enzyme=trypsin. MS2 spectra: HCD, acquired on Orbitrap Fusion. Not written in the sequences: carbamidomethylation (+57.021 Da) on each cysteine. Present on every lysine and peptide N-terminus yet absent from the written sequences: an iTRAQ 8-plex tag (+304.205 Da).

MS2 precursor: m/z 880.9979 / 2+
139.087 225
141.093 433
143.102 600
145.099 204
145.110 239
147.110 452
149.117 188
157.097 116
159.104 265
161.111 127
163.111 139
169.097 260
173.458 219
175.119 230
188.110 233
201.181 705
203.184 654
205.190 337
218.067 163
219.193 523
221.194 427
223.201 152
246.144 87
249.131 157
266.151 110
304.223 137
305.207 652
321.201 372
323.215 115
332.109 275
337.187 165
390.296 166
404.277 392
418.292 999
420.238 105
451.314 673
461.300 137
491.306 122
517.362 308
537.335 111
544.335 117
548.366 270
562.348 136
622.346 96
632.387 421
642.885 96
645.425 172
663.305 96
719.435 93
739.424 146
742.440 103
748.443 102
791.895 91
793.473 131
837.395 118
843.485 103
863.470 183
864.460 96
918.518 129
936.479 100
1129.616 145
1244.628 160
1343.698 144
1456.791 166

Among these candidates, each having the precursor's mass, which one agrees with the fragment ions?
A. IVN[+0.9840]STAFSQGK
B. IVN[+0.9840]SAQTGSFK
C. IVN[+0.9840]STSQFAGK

B, which is IVN[+0.9840]SAQTGSFK.

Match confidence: 99%
Fragment assignments:
* 390.296 = a1
* 418.292 = b1
* 451.314 = y1
* 517.362 = b2
* 632.387 = b3
* 719.435 = b4
* 742.440 = y4
* 843.485 = y5
* 918.518 = b6
* 1129.616 = y8
* 1244.628 = y9
* 1343.698 = y10